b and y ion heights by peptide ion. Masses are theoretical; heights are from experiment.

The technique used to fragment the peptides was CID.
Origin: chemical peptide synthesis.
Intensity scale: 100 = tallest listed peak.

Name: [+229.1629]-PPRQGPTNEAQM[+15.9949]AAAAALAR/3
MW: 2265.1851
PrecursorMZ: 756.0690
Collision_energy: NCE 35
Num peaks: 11
572.352 25 y6
603.825 75 b9²⁺
639.344 25 b10²⁺
643.389 25 y7
702.849 25 y14²⁺
703.373 100 b11²⁺
714.426 75 y8
812.409 25 b13²⁺
954.483 25 b17²⁺
1011.025 25 b18²⁺
1046.544 25 b19²⁺

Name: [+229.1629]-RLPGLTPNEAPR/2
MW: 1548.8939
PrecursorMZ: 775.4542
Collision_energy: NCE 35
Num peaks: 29
272.172 9 y2
342.177 1 y6²⁺
343.209 67 y3
386.271 48 b1
434.284 1 b6²⁺
472.251 9 y4
482.811 4 b7²⁺
499.355 22 b2
526.280 2 y10²⁺
539.832 5 b8²⁺
582.822 6 y11²⁺
586.294 2 y5
596.408 6 b3
604.353 35 b9²⁺
639.872 38 b10²⁺
653.430 10 b4
683.347 21 y6
688.398 21 b11²⁺
784.395 11 y7
867.561 13 b6
897.479 7 y8
954.500 7 y9
964.614 2 b7
1051.553 100 y10
1078.657 15 b8
1164.637 70 y11
1207.700 93 b9
1278.737 32 b10
1375.790 21 b11

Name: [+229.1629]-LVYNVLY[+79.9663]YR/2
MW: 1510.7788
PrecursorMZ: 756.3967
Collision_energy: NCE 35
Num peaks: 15
338.182 9 y2
343.254 61 b1
442.323 58 b2
581.212 26 y3
605.386 32 b3
694.296 40 y4
719.429 48 b4
793.364 25 y5
818.497 65 b5
907.407 43 y6
931.581 48 b6
1070.471 100 y7
1169.539 77 y8
1174.611 27 b7
1337.674 21 b8

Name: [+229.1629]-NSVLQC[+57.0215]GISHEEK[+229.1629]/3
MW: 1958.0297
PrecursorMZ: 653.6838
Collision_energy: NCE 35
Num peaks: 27
344.213 4 b1
376.276 28 y1
386.214 51 y4²⁺
429.730 47 y5²⁺
431.245 5 b2
486.272 6 y6²⁺
505.318 75 y2
514.782 11 y7²⁺
530.314 39 b3
594.798 21 y8²⁺
634.361 100 y3
643.398 32 b4
663.345 7 b10²⁺
715.369 6 y10²⁺
727.867 51 b11²⁺
764.903 4 y11²⁺
771.420 89 y4
792.388 19 b12²⁺
808.419 9 y12²⁺
858.452 75 y5
931.487 11 b6
971.536 7 y6
988.508 39 b7
1028.557 6 y7
1101.592 37 b8
1188.624 28 b9
1316.647 1 y9